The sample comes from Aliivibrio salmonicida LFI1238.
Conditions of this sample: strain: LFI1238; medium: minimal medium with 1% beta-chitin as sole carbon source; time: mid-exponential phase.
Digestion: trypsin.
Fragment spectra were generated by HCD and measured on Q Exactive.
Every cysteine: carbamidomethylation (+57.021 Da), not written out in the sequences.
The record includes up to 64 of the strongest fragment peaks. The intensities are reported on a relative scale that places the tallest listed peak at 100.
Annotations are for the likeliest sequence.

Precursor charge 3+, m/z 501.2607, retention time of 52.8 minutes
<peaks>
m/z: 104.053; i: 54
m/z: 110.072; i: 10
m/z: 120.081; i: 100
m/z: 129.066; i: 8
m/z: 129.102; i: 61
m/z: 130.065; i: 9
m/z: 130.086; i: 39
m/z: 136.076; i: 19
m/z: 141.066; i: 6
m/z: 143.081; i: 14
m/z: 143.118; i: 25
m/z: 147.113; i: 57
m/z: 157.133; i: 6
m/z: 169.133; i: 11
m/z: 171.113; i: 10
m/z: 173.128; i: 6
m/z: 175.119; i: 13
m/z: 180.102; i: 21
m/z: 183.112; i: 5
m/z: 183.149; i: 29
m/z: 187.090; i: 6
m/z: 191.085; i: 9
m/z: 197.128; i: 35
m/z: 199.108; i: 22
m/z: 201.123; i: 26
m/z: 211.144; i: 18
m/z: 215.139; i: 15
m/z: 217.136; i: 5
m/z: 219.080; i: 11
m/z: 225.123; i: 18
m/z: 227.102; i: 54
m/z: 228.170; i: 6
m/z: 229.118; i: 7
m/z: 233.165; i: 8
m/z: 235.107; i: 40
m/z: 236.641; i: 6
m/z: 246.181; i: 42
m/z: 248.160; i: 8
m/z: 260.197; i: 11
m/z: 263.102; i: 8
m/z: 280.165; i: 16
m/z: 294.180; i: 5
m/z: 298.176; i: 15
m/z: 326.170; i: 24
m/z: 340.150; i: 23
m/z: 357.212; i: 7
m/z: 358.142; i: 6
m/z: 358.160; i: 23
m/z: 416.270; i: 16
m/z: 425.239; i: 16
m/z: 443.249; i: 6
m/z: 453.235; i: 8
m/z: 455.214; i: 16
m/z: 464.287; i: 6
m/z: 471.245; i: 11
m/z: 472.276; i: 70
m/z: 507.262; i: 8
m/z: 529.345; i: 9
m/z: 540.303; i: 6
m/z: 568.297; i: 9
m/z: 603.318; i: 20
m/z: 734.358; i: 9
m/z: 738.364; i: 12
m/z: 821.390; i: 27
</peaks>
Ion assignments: y(1) +K (147.113) | y(2) +V (246.181) | y(4) +PE (472.276) | y(4)(2+) (236.641) | y(5) +M (603.318) | y(6) +M (734.358) | y(7) +S (821.390) | b(3) +ELD (358.160) | b(4) +I (471.245) | b(5) +P (568.297) | y(1)-H2O (129.102) | y(1)-NH3 (130.086) | y(2)-H2O (228.170) | y(3)-H2O (357.212) | y(9)-H2O(2+) (507.262) | b(2)-H2O (225.123) | b(3)-H2O (340.150) | b(4)-H2O (453.235) | a(2) (215.139) | a(4) (443.249) | a(5) (540.303) | internal PLS-H2O (280.165) | internal PLS (298.176) | internal DIP (326.170) | internal MPE (358.142) | Imm-M (104.053)
Potential peptides:
1. ELDIPLSMMPEVK, 99%
Mods: none; Monoisotopic mass: 1500.7568 Da; Mass error: +2.3 ppm; Intensity explained: 48%; Bond coverage: 9 of 12; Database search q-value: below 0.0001; Organism: Aliivibrio salmonicida; Measured neutral mass: 1500.760 Da; Order not fixed by the main ion series: E1-D3, P10-E11